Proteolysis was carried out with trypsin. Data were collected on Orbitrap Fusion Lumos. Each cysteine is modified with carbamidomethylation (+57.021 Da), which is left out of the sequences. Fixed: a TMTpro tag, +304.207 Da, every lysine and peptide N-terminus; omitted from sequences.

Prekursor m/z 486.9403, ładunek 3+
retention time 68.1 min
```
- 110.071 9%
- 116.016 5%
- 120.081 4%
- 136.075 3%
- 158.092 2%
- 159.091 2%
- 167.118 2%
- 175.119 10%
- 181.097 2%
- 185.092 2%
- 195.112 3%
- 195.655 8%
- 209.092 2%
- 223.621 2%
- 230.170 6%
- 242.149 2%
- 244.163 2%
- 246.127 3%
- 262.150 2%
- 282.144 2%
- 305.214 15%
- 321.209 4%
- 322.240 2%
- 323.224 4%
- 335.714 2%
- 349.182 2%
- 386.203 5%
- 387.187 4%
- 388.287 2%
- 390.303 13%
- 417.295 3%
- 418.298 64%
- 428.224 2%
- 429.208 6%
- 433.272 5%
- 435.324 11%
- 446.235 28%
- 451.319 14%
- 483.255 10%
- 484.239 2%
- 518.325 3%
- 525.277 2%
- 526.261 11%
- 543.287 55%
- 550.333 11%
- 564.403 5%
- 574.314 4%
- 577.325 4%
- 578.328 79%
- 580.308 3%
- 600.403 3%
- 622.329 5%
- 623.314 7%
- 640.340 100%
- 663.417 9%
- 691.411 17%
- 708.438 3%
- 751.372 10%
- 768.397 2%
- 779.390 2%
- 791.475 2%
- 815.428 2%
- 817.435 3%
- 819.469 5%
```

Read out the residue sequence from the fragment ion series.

For the precursor at m/z 486.9403 in charge state 3+, the neutral mass is 1457.799 Da.

y fragments, read from the C-terminus, starting with one water and one proton (19.018):
y1 175.119: +156.101 = R
y2 262.150: +87.031 = S
y3 349.182: +87.032 = S
y4 446.235: +97.053 = P
y5 543.287: +97.052 = P
y6 640.340: +97.053 = P
y7 768.397: +128.057 = Q
Subtracting the last y ion from MH+: 690.41 = unidentified residues

b series, N-terminal residue first, counted from a proton (1.007):
b1 418.298: +417.291 = L/I with the terminal +304.21
b2 578.328: +160.030 = C(+57.02)
b3 691.411: +113.083 = L/I
b4 819.469: +128.058 = Q

This spectrum was matched to ICLQPPPSSR, which has a computed mass of 1457.799 Da. Note that the steps do not separate L from I.

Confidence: 99%
Peak annotations: y1-NH3 (158.09) | internal PP-CO (167.12) | y1 (175.12) | internal PS (185.09) | internal PP (195.11) | y4(2+) (223.62) | internal LQ (242.15) | y2 (262.15) | internal PPS (282.14) | tag ion (305.21) | y3 (349.18) | a1 (390.30) | b1 (418.30) | y4-H2O (428.22) | y4-NH3 (429.21) | y4 (446.24) | y5-H2O (525.28) | y5-NH3 (526.26) | y5 (543.29) | a2 (550.33) | b2 (578.33) | y6-H2O (622.33) | y6-NH3 (623.31) | y6 (640.34) | a3 (663.42) | b3 (691.41) | y7-NH3 (751.37) | y7 (768.40) | a4 (791.48) | b4 (819.47)